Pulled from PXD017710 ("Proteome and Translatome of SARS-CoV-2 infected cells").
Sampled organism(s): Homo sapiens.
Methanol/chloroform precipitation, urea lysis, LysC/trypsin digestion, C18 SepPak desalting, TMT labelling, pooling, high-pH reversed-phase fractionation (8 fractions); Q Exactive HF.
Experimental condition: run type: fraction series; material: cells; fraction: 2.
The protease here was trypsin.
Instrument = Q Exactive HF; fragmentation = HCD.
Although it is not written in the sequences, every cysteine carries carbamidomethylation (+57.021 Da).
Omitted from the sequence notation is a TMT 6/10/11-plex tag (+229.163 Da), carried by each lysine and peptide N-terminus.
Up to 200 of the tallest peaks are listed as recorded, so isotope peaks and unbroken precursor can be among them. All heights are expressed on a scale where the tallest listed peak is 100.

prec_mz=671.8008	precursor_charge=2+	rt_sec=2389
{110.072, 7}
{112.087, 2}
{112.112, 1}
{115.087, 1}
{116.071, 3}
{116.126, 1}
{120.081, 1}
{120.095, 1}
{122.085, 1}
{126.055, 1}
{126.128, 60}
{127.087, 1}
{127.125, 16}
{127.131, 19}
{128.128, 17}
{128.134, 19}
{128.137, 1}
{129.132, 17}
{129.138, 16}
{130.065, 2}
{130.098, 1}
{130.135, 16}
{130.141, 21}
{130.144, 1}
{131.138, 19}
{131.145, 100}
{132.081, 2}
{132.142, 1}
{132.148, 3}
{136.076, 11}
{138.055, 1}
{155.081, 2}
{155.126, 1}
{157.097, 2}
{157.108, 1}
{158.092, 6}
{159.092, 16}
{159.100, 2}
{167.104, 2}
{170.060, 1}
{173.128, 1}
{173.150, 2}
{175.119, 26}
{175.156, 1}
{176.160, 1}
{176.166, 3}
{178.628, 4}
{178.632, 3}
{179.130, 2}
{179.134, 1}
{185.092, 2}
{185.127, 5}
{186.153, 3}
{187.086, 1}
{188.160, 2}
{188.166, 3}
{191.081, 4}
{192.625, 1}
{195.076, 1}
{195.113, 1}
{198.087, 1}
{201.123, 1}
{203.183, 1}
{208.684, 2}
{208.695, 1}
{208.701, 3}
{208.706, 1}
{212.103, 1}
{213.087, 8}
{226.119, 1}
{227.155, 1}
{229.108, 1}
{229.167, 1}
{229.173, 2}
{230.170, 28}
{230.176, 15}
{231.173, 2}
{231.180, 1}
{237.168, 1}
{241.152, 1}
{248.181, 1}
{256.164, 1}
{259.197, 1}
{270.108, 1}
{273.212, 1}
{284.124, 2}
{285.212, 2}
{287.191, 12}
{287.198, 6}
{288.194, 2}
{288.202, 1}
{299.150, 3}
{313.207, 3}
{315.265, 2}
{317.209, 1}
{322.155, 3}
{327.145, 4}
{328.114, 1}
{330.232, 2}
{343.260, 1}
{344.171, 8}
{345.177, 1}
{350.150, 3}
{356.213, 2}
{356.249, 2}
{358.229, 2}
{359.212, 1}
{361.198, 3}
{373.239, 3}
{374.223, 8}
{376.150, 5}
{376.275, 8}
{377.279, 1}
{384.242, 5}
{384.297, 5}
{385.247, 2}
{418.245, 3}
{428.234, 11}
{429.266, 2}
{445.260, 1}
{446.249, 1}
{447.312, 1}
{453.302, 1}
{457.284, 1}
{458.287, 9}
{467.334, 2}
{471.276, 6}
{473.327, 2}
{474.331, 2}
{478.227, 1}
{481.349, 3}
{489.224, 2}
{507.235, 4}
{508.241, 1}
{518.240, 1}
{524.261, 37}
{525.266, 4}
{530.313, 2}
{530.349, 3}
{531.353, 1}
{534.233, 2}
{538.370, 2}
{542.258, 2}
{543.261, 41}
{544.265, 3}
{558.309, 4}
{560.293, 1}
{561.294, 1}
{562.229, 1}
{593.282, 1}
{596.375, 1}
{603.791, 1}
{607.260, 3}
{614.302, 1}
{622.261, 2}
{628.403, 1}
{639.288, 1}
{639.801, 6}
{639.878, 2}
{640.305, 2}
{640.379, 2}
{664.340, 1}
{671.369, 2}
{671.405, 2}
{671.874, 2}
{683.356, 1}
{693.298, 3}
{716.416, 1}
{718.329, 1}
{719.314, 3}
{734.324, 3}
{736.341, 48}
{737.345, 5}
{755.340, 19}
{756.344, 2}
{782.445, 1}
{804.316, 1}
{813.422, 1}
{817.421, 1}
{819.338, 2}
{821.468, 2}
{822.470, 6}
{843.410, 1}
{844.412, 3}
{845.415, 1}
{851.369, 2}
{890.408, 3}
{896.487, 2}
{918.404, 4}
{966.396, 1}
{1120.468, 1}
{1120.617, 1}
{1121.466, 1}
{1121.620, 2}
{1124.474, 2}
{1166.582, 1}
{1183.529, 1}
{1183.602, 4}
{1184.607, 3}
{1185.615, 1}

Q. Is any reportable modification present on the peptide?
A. Yes, the peptide carries oxidation on M1.

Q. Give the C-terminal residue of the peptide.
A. Arginine, R.

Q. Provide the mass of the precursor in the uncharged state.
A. 1341.587 Da, obtained as 2 × (m/z − 1.00728).

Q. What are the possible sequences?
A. M(ox)DDPDYWR [98%]

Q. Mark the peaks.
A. R-NH3 immonium 112.087, reporter 126.128, reporter 127.125, reporter 127.131, reporter 128.128, reporter 128.134, reporter 128.137, reporter 129.132, reporter 129.138, reporter 130.135, reporter 130.141, reporter 130.144, reporter 131.138, reporter 131.145, reporter 13C 132.142, reporter 13C 132.148, Y immonium 136.076, y1-H2O 157.108, y1-NH3 158.092, W immonium 159.092, y1 175.119, cleaved tag 230.170, cleaved tag 13C 231.173, internal DDP 328.114, y2-NH3 344.171, y2-NH3 13C 345.177, y2 361.198, internal PDY 376.150, b2-CH4SO 428.234, y3-NH3 507.235, y3-NH3 13C 508.241, y3 524.261, y3 13C 525.266, b3-CH4SO 543.261, b3-CH4SO 13C 544.265, internal PDYW 562.229, b3 607.260, y4-NH3 622.261, y4 639.288, precursor-CH4SO++ 639.801, precursor-CH4SO++ 13C 640.305, y5-H2O 718.329, y5-NH3 719.314, y5 736.341, y5 13C 737.345, b5-CH4SO 755.340, b5-CH4SO 13C 756.344, b5 819.338, y6 851.369, b6-CH4SO 918.404, y7 966.396

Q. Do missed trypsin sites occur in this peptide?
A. No.